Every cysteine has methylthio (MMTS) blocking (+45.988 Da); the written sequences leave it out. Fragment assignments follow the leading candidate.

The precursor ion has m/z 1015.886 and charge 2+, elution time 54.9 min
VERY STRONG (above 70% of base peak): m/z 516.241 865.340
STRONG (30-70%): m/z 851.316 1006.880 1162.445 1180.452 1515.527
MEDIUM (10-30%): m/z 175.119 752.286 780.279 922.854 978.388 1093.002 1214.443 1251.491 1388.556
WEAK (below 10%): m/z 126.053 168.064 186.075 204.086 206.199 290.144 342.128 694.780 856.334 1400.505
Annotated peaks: 175.119 -> y1, 290.144 -> y2, 516.241 -> y4, 978.388 -> y8, 1180.452 -> y9, 1251.491 -> y10, 1388.556 -> y11, 694.780 -> y11++, 752.286 -> y12++, 865.340 -> y14++, 922.854 -> y15++, 780.279 -> b7, 851.316 -> b8, 1400.505 -> b12, 1515.527 -> b13, 1162.445 -> y9-H2O, 856.334 -> y14-H2O++, 1006.880 -> precursor-H2O++, 342.128 -> internal EDP
Putative peptide: GEDPEDHAW[Oxidation]SMEDPEDR, fair; or GEDPEDHAWSM[Oxidation]EDPEDR, speculative
Same sequence; the site is what is uncertain.
Precursor neutral mass: 2029.757 Da

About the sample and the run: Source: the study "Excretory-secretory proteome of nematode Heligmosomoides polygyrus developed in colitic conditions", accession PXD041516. Species of origin: Heligmosomoides polygyrus bakeri. Sample details: material: excretory-secretory products; time: L4 stage (6 days post infection). The proteins underwent trypsin digestion. Which instrument? LTQ Orbitrap Elite.